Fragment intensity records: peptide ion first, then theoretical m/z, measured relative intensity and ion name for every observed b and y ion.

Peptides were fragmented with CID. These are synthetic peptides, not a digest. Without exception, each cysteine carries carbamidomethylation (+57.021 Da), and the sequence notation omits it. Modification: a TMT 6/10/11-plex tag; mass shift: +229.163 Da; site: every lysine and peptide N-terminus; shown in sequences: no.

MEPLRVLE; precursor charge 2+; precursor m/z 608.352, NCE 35
261.145 60 y2
360.213 20 y3
361.211 190 b1
428.749 739 b5²⁺
478.283 340 b6²⁺
490.253 849 b2
516.314 80 y4
534.826 999 b7²⁺
587.306 130 b3
700.390 140 b4
726.451 849 y6
855.493 210 y7
856.491 80 b5
955.560 20 b6
1068.644 10 b7

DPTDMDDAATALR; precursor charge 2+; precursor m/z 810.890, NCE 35
288.203 20 y2
301.685 20 y6²⁺
345.197 629 b1
359.240 40 y3
442.250 30 b2
460.288 20 y4
531.325 30 y5
539.745 10 y10²⁺
543.298 60 b3
590.269 10 y11²⁺
602.362 839 y6
638.796 30 y12²⁺
658.325 999 b4
717.389 539 y7
789.365 410 b5
832.416 60 y8
904.392 410 b6
963.456 839 y9
1019.419 659 b7
1078.483 80 y10
1090.456 70 b8
1161.493 70 b9
1179.531 40 y11
1262.541 70 b10
1276.584 879 y12
1333.578 30 b11
1446.662 160 b12

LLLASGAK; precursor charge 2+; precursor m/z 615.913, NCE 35
331.705 60 y5²⁺
343.254 679 b1
376.276 380 y1
444.789 20 y7²⁺
447.313 100 y2
456.338 789 b2
504.334 539 y3
569.422 919 b3
591.366 719 y4
640.460 569 b4
662.403 999 y5
727.492 350 b5
775.488 799 y6
784.513 120 b6
855.550 260 b7
888.572 789 y7

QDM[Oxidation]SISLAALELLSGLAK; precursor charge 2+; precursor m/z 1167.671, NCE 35
358.229 83 b1
376.276 599 y1
447.313 433 y2
473.256 999 b2
560.397 166 y3
586.876 83 y9²⁺
617.418 782 y4
620.291 133 b3
622.395 33 y10²⁺
657.913 216 y11²⁺
704.450 866 y5
707.323 183 b4
714.455 233 y12²⁺
757.971 33 y13²⁺
814.513 33 y14²⁺
817.534 583 y6
820.407 466 b5
858.029 83 y15²⁺
907.439 350 b6
930.619 849 y7
931.547 266 y16²⁺
989.061 166 y17²⁺
1020.523 483 b7
1059.661 766 y8
1091.560 899 b8
1172.745 383 y9
1243.782 766 y10
1275.682 483 b10
1314.819 766 y11
1404.724 516 b11
1427.903 350 y12
1514.936 916 y13
1517.808 483 b12
1628.020 166 y14
1630.892 483 b13
1715.052 200 y15
1717.924 250 b14
1774.946 83 b15
1862.087 433 y16
1888.030 216 b16
1959.067 416 b17
1977.114 117 y17

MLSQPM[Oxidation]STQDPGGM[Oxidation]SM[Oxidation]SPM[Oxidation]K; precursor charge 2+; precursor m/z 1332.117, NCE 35
474.295 26 b2
561.327 26 b3
620.364 26 y3
689.385 154 b4
707.396 26 y4
933.474 26 b6
941.463 13 y6
987.928 13 y16²⁺
1020.506 13 b7
1121.553 26 b8
1145.520 26 y8
1249.612 38 b9
1299.594 999 y10
1364.639 525 b10
1414.621 26 y11
1974.848 26 y16

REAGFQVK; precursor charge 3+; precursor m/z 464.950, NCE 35
188.642 20 y1²⁺
193.639 40 b1²⁺
238.176 30 y2²⁺
258.161 110 b2²⁺
293.679 110 b3²⁺
302.205 20 y3²⁺
322.190 100 b4²⁺
376.276 999 y1
386.271 90 b1
395.724 140 b5²⁺
404.250 140 y5²⁺
439.768 210 y6²⁺
475.344 579 y2
504.290 60 y7²⁺
509.288 210 b7²⁺
515.314 20 b2
586.351 240 b3
603.403 220 y3
643.372 50 b4
750.471 20 y4
790.441 60 b5
807.493 20 y5
878.530 60 y6
918.500 50 b6
1017.568 10 b7

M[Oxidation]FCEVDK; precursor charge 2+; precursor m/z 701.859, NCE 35
376.276 999 y1
377.206 210 b1
491.303 120 y2
524.274 40 b2
590.371 190 y3
684.305 30 b3
719.414 70 y4
813.347 90 b4
879.444 130 y5
912.416 50 b5
1026.513 240 y6
1027.443 599 b6

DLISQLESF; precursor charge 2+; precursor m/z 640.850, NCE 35
253.118 412 y2
345.197 32 b1
382.161 95 y3
458.281 111 b2
495.245 127 y4
571.365 587 b3
623.304 571 y5
658.397 111 b4
710.336 365 y6
786.456 428 b5
823.420 16 y7
899.540 397 b6
1028.583 999 b7
1115.615 48 b8

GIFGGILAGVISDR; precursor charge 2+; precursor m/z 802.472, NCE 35
287.192 310 b1
359.198 20 y7²⁺
377.178 60 y3
400.276 430 b2
415.740 20 y8²⁺
490.262 110 y4
500.793 10 y10²⁺
529.304 20 y11²⁺
547.344 380 b3
589.330 40 y5
604.366 210 b4
646.352 290 y6
659.380 30 y13²⁺
661.387 490 b5
717.389 330 y7
774.471 939 b6
830.473 380 y8
887.555 539 b7
943.557 110 y9
958.592 430 b8
1000.579 290 y10
1015.614 400 b9
1057.600 639 y11
1114.682 490 b10
1204.668 999 y12
1227.766 240 b11
1314.798 50 b12
1317.753 170 y13
1429.825 809 b13

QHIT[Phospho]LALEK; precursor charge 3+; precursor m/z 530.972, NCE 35
248.147 50 b2²⁺
304.690 30 b3²⁺
309.705 10 y3²⁺
345.223 20 y4²⁺
358.229 20 b1
376.276 310 y1
395.197 80 b4²⁺
401.765 30 y5²⁺
451.739 140 b5²⁺
487.257 999 b6²⁺
492.272 150 y6²⁺
495.288 240 b2
505.318 519 y2
543.799 140 b7²⁺
548.814 10 y7²⁺
608.372 290 b3
617.344 30 y8²⁺
618.402 579 y3
689.440 220 y4
802.524 60 y5
902.470 20 b5
973.507 20 b6

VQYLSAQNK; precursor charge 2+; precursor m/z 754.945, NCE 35
329.239 480 b1
345.211 10 y4²⁺
376.276 290 y1
457.297 609 b2
490.319 410 y2
618.377 330 y3
620.361 629 b3
689.414 480 y4
733.445 889 b4
776.446 999 y5
820.477 400 b5
889.530 639 y6
891.514 230 b6
1019.572 300 b7
1052.594 589 y7
1133.615 210 b8
1180.652 729 y8

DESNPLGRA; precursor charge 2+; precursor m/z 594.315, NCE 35
246.156 10 y2
303.178 40 y3
345.197 380 b1
416.262 20 y4
422.220 10 y8²⁺
474.240 380 b2
513.314 270 y5
549.791 599 b8²⁺
561.272 140 b3
627.357 70 y6
675.315 999 b4
714.389 410 y7
772.367 80 b5
843.432 380 y8
885.452 260 b6
942.473 160 b7

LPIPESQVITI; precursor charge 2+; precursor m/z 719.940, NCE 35
233.150 125 y2
343.254 75 b1
346.234 100 y3
445.302 50 y4
553.391 999 b3
573.361 25 y5
660.393 50 y6
779.486 75 b5
866.518 25 b6
886.488 825 y8
994.577 175 b7
1093.646 474 b8
1096.625 150 y10
1206.729 575 b9